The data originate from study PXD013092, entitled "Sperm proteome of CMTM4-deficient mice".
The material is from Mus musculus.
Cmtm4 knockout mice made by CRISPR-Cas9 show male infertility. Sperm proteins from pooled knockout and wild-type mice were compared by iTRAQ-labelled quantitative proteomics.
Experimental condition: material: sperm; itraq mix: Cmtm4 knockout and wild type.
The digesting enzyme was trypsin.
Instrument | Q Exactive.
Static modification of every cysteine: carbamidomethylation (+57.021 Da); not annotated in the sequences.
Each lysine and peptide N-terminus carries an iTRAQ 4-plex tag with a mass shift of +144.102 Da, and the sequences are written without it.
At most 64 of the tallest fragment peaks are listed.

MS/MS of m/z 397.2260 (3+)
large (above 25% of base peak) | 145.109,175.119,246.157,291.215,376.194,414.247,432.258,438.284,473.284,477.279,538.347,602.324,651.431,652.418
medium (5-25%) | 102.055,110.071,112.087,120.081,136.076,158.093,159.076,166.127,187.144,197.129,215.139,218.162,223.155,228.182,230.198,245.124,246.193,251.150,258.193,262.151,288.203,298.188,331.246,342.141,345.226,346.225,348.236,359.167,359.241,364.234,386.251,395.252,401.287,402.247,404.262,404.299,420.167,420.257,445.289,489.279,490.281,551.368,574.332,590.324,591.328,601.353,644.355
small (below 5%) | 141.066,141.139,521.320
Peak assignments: 175.119 y1 +R, 262.151 y2 +S, 376.194 y3 +N, 489.279 y4 +L, 590.324 y5 +T, 258.193 b1 +L, 345.226 b2 +S, 432.258 b3 +S, 158.093 y1-17, 245.124 y2-17, 359.167 y3-17, 414.247 b3-18, 230.198 a1, 404.262 a3, 112.087 imm. R-17, 145.109 cleaved tag
Match: LSSPATLNSR [0.99]
Elemental formula: C47[13C]3H88N15[15N]O17
Calculated mass: 1188.6584 Da
Mass error: -1.9 ppm
Matched intensity: 31%
Backbone bonds with an ion: 8 of 9
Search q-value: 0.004
Precursor neutral mass: 1188.656 Da
Residues whose order the peaks leave open: P4-A5